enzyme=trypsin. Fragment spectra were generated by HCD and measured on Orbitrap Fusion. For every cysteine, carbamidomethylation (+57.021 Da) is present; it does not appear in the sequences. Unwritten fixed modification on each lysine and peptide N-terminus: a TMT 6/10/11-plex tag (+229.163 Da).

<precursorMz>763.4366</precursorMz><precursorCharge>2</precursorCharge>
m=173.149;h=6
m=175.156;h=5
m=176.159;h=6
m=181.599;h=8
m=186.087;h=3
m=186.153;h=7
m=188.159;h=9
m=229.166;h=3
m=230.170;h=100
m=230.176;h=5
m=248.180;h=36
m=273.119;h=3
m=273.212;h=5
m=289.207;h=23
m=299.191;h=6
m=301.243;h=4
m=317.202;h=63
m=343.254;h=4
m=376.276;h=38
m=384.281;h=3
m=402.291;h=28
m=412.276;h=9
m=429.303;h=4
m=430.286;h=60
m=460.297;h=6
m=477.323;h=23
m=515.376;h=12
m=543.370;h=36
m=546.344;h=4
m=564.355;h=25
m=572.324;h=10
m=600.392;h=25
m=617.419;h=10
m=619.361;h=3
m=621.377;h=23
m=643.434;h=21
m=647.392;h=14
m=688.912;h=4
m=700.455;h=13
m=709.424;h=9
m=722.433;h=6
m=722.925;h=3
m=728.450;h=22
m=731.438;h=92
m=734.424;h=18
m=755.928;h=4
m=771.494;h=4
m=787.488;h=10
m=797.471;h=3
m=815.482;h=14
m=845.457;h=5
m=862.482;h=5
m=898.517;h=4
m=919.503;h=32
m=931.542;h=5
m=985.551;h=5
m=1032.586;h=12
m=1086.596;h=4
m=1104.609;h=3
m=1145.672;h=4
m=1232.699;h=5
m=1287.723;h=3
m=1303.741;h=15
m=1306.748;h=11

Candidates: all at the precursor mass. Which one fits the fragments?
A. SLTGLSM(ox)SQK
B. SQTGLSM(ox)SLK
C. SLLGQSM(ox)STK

C.

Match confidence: near certain, 99%
Fragment ions:
* 186.09 = int. GQ
* 230.17 = tag ion
* 273.12 = int. GQS
* 289.21 = a(1)
* 317.20 = b(1)
* 376.28 = y(1)
* 402.29 = a(2)
* 412.28 = b(2)-H2O
* 430.29 = b(2)
* 460.30 = y(2)-NH3
* 477.32 = y(2)
* 515.38 = a(3)
* 543.37 = b(3)
* 546.34 = y(3)-H2O
* 564.36 = y(3)
* 600.39 = b(4)
* 647.39 = y(4)-CH4SO
* 700.46 = a(5)
* 728.45 = b(5)
* 731.44 = precursor-CH4SO²⁺
* 734.42 = y(5)-CH4SO
* 787.49 = a(6)
* 797.47 = b(6)-H2O
* 815.48 = b(6)
* 862.48 = y(6)-CH4SO
* 898.52 = b(7)-CH4SO
* 919.50 = y(7)-CH4SO
* 985.55 = b(8)-CH4SO
* 1032.59 = y(8)-CH4SO
* 1086.60 = b(9)-CH4SO
* 1145.67 = y(9)-CH4SO